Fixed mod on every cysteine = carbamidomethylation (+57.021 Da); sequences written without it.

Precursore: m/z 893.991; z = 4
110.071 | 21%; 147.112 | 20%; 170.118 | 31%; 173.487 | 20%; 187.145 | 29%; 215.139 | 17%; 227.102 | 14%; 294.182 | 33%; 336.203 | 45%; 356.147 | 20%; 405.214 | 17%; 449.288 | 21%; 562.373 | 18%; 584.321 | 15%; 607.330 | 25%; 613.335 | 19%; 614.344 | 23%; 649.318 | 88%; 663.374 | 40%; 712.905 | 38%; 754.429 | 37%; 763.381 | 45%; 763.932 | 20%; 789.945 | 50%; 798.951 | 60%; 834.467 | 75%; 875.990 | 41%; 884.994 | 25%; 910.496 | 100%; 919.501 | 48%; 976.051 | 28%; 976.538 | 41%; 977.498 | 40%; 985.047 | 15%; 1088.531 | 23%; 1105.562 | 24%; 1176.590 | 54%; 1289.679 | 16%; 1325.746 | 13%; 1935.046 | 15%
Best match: VVHLLNDQHLGVVTAATSLITTLAQK[+86.0368]NPEEFK, 0.90
Modified residues: hydroxyisobutyrylation on K26; Elemental formula: C160H262N42O50; Theoretical neutral mass: 3571.9250 Da; Share of listed intensity explained: 76%; Bonds covered: 17 of 31; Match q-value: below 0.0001; Species: Mus musculus; Order not shown by the fragments: V1-H3, N6-Q8, H9-V12, T14-A15, S18-L19, I20-T22, K26-N27, P28-E30
Fragment ions:
m/z 147.112: y(1)
m/z 294.182: y(2)
m/z 649.318: y(5)
m/z 977.498: y(7)
m/z 1105.562: y(8)
m/z 1176.590: y(9)
m/z 1289.679: y(10)
m/z 336.203: b(3)
m/z 449.288: b(4)
m/z 562.373: b(5)
m/z 919.501: b(8)
m/z 1325.746: b(12)
m/z 663.374: b(12)++
m/z 712.905: b(13)++
m/z 798.951: b(15)++
m/z 834.467: b(16)++
m/z 884.994: b(17)++
m/z 985.047: b(19)++
m/z 405.214: y(3)-H2O
m/z 1088.531: y(8)-NH3
m/z 754.429: b(14)-H2O++
m/z 789.945: b(15)-H2O++
m/z 875.990: b(17)-H2O++
m/z 976.051: b(19)-H2O++
m/z 976.538: b(19)-NH3++
m/z 187.145: IT-CO internal
m/z 215.139: IT internal
m/z 227.102: PE internal
m/z 356.147: PEE internal
m/z 110.071: imm. H

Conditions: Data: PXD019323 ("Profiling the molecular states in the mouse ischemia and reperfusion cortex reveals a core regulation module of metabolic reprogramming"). Material from Mus musculus was analysed. Protease used: trypsin. For these measurements the instrument was Q Exactive Plus and fragmentation was done by HCD.